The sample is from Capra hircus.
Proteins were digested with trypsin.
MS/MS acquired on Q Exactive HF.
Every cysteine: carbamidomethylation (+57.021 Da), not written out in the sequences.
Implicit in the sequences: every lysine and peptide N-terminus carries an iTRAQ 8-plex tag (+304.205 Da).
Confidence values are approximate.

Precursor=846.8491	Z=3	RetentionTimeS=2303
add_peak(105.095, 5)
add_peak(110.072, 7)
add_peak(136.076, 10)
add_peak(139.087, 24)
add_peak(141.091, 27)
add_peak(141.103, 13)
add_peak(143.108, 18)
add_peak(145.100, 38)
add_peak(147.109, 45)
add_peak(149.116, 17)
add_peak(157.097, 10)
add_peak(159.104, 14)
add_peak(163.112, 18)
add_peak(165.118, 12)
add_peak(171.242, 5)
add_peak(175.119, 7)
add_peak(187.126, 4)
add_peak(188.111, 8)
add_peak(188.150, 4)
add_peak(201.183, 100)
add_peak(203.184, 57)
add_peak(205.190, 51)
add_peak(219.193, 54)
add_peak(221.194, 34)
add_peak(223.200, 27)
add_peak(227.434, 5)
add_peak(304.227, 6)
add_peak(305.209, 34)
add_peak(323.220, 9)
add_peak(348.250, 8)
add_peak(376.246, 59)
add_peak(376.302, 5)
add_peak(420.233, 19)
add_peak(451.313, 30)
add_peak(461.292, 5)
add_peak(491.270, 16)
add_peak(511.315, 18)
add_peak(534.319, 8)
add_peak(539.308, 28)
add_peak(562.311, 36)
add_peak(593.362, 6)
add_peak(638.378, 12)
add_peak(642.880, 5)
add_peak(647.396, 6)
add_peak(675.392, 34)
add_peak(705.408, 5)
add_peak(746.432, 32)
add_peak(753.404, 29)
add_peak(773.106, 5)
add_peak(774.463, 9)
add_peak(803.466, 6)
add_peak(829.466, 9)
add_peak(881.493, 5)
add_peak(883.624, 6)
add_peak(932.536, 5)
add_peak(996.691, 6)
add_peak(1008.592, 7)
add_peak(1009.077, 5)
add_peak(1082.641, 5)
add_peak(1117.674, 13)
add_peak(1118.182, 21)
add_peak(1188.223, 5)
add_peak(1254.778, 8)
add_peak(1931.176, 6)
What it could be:
#1 AYVDKVEELKK (prob. 99%)
Mods: only the fixed ones
Chemical formula: C88[13C]28H196N26[15N]4O31
Theoretical neutral mass: 2537.5504 Da
Precursor mass error: -9.8 ppm
Explained intensity: 23%
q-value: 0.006
Protein: Acyl-CoA-binding protein (DBI, A0A8C2XT85)
Species: Capra hircus
Measured neutral mass: 2537.525 Da
Ions assigned:
mz,ion
136.076,imm(Y)
305.209,cleaved tag
348.250,a1
376.246,b1
451.313,y1
511.315,a2
539.308,b2
593.362,b5++
638.378,b3
642.880,b6++
753.404,b4
883.624,y2
996.691,y3
1254.778,y5